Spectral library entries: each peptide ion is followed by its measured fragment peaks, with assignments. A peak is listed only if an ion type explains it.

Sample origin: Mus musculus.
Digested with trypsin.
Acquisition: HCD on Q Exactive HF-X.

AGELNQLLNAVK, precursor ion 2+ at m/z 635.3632
101.07	18	a2
102.06	46	E immonium
129.07	40	b2
129.10	68	y1-H2O
130.09	21	y1-NH3
147.11	51	y1
246.18	16	y2
258.11	100	b3
317.22	25	y3
371.19	14	b4
431.26	44	y4
544.35	56	y5
596.27	15	b6-NH3
657.43	51	y6
768.46	13	y7-NH3
785.49	31	y7
899.53	83	y8
1012.61	22	y9
How sure: very strong, 99%

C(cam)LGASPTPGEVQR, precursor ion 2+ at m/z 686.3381
101.07	3	Q immonium
102.06	3	E immonium
133.04	17	a1
171.11	3	internal LG
175.12	11	y1
216.10	6	internal GAS
246.13	82	a2
274.12	31	b2
303.18	3	y2
331.14	49	b3
374.19	7	a4
384.17	4	b4-H2O
402.18	17	b4
402.25	4	y3
461.22	6	a5
471.20	9	b5-H2O
476.75	3	y9-H2O++
489.21	14	b5
677.33	10	precursor-H2O++
786.41	4	y7
865.45	3	y8-H2O
883.46	100	y8
970.50	49	y9
1041.53	12	y10
1080.54	5	y11-H2O
1081.52	3	y11-NH3
1098.56	57	y11
How sure: very strong, 99%

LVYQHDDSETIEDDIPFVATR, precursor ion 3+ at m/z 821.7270
101.07	7	Q immonium
110.07	16	H immonium
120.08	21	F immonium
136.08	11	Y immonium
175.12	8	y1
185.17	11	a2
187.14	5	internal TI-CO
213.16	6	b2
215.14	9	internal TI
217.13	5	internal PF-CO
243.13	7	internal IE
245.13	7	internal PF
266.13	7	internal QH
342.09	7	internal EDD-H2O
345.70	20	y6++
347.20	11	y3
360.10	8	internal EDD
446.27	6	y4
585.76	12	b10-H2O++
593.35	5	y5
594.76	9	b10++
642.31	4	b11-H2O++
690.39	100	y6
803.48	9	y7
871.40	5	b7
918.50	10	y8
1033.53	17	y9
1087.47	7	b9
1162.57	18	y10
1170.51	16	b10-H2O
1188.52	13	b10
1301.60	5	b11
How sure: very strong, 99%